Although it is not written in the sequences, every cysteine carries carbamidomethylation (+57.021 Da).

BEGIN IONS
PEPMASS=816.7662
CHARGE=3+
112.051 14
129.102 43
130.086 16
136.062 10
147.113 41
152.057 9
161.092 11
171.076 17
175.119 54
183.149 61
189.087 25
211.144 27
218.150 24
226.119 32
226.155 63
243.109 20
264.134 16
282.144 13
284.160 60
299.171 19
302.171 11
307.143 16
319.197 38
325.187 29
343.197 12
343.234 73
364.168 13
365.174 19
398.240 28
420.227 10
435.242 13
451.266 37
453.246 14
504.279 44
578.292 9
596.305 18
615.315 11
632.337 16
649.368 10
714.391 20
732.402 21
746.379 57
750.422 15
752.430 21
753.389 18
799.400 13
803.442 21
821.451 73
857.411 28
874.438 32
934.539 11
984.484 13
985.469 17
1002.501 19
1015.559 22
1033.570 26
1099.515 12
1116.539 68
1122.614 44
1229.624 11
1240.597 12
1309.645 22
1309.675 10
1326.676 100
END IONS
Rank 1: STLPKPQPTTAPINQQNQGQTAK (99%)
Mods: none; Molecular formula: C104H174N32O36; Monoisotopic mass: 2447.2769 Da; Precursor error: -0.0 ppm; Intensity explained: 67%; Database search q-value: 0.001; Residues whose order the peaks leave open: S1-T2, P4-Q7, P8-A11, G19-Q20
Assignments: y1-H2O (129.10); y1-NH3 (130.09); y1 (147.11); a2 (161.09); b2-H2O (171.08); int LP-CO (183.15); b2 (189.09); int LP (211.14); y2 (218.15); int PQ (226.12); int PK (226.16); int NQ (243.11); b3-H2O (284.16); b3 (302.17); y3 (319.20); int PIN (325.19); int PKPQ (451.27); int PINQ (453.25); y5 (504.28); int PQPTTA (596.31); y11++ (615.32); y6 (632.34); int PKPQPT (649.37); y7 (746.38); b7 (752.43); y8-NH3 (857.41); y8 (874.44); y9-H2O (984.48); y9-NH3 (985.47); y9 (1002.50); b10-H2O (1033.57); y10-NH3 (1099.52); y10 (1116.54); b11 (1122.61); y11 (1229.62); y12-NH3 (1309.65); y12 (1326.68)

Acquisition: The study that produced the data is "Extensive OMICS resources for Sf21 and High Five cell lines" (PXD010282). Organisms in this study: Spodoptera frugiperda and Trichoplusia ni. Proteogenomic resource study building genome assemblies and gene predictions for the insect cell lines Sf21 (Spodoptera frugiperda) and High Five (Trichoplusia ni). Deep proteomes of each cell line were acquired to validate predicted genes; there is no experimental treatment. Proteins were proteolysed with trypsin. Multiply charged fragments may be listed at their singly charged m/z, since the data were charge-deconvoluted.